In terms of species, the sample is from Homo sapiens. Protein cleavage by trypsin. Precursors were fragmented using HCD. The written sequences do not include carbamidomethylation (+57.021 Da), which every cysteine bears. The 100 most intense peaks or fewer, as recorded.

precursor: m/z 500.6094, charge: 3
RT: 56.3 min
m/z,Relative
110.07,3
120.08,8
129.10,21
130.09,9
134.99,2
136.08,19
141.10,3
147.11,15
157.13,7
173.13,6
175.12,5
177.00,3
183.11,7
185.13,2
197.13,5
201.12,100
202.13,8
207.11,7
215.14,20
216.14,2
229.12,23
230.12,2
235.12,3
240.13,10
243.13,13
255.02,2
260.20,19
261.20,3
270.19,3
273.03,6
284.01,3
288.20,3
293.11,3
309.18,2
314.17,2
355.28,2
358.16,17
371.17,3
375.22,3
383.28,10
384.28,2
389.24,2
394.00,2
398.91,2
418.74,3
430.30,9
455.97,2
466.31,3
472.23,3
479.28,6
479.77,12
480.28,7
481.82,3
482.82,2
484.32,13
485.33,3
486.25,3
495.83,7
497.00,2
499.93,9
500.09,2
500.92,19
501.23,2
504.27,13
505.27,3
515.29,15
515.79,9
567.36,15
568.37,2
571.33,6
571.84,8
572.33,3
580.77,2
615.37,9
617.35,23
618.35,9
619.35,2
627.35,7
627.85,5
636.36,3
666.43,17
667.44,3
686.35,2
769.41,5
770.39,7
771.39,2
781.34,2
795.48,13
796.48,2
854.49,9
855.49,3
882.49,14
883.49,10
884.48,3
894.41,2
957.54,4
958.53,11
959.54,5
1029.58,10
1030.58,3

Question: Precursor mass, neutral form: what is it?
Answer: 1498.806 Da. Working: subtract the proton mass 1.00728 from the m/z, then multiply by 3.

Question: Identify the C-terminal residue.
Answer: Lysine, symbol K.

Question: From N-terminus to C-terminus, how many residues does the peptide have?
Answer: Residue count: 13.

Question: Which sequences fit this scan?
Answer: DLELAYQ[Deamidated]VHGLLK, probability 99%

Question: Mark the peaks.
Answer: 110.07 [Imm-H], 129.10 [y1-H2O], 130.09 [y1-NH3], 136.08 [Imm-Y], 147.11 [y1], 157.13 [int LA-CO], 185.13 [int LA], 201.12 [a2], 202.13 [a2 13C], 215.14 [int LE-CO], 216.14 [int LE-CO 13C], 229.12 [b2], 230.12 [b2 13C], 243.13 [int LE], 260.20 [y2], 261.20 [y2 13C], 293.11 [int YQ[Deamidated]], 314.17 [int ELA], 358.16 [b3], 430.30 [y4], 479.77 [y8++], 480.28 [y8++ 13C], 515.29 [y9++], 515.79 [y9++ 13C], 567.36 [y5], 568.37 [y5 13C], 571.84 [y10++], 627.35 [y11-H2O++], 627.85 [y11-H2O++ 13C], 636.36 [y11++], 666.43 [y6], 667.44 [y6 13C], 795.48 [y7], 958.53 [y8], 959.54 [y8 13C], 1029.58 [y9], 1030.58 [y9 13C]

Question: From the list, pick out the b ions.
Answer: b2 and b3.

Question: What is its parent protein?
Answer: Small ribosomal subunit protein mS39 (PTCD3, Q96EY7), residues 428 to 440.

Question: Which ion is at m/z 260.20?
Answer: For m/z 260.20, the assignment is y2: the last 2 residues (LK), charge 1+.

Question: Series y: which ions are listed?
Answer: y1, y2, y4, y5, y6, y7, y8, y9, y10 and y11.